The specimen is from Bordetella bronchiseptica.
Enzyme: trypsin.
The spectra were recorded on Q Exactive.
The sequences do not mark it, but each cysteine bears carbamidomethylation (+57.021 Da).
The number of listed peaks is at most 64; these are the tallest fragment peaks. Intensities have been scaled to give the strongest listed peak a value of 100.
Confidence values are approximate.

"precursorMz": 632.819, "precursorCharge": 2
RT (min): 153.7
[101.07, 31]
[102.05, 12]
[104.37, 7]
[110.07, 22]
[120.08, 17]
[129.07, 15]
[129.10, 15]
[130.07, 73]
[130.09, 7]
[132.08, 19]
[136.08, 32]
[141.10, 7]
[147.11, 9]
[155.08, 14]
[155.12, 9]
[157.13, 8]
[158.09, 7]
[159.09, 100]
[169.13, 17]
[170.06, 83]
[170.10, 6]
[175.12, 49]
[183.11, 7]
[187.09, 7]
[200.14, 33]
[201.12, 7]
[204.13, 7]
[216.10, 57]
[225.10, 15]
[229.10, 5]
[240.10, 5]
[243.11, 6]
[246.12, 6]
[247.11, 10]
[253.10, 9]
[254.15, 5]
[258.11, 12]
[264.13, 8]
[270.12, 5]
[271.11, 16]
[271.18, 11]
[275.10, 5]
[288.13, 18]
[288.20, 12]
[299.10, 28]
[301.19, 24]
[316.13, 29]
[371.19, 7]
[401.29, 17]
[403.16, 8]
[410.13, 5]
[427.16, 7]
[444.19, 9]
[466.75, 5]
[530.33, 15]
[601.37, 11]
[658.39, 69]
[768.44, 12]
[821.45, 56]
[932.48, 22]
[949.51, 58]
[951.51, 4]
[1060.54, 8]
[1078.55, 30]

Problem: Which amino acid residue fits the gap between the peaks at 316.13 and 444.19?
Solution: Peak-to-peak difference 128.06; matches glutamine (Q), residue mass 128.06.

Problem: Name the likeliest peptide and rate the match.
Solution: WEQYGAELLR
Chance of being right: 99%
Not ruled out: none close

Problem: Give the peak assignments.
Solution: 101.07 is imm Q; 102.05 is imm E; 129.07 is internal-GA; 136.08 is imm Y; 158.09 is y(1)-NH3; 159.09 is imm W; 175.12 is y(1); 240.10 is internal-EQ-H2O; 258.11 is internal-EQ; 271.18 is y(2)-NH3; 288.13 is a(2); 288.20 is y(2); 301.19 is y(5)(2+); 316.13 is b(2); 371.19 is internal-GAEL; 401.29 is y(3); 427.16 is b(3)-NH3; 444.19 is b(3); 466.75 is y(8)-NH3(2+); 530.33 is y(4); 601.37 is y(5); 658.39 is y(6); 821.45 is y(7); 932.48 is y(8)-NH3; 949.51 is y(8); 1060.54 is y(9)-H2O; 1078.55 is y(9)

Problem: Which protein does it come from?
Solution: Proline--tRNA ligase (proS, Q7WFN9), residues 86 to 95.

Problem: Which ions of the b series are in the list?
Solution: b2 and b3.

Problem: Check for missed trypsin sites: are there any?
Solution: It has none.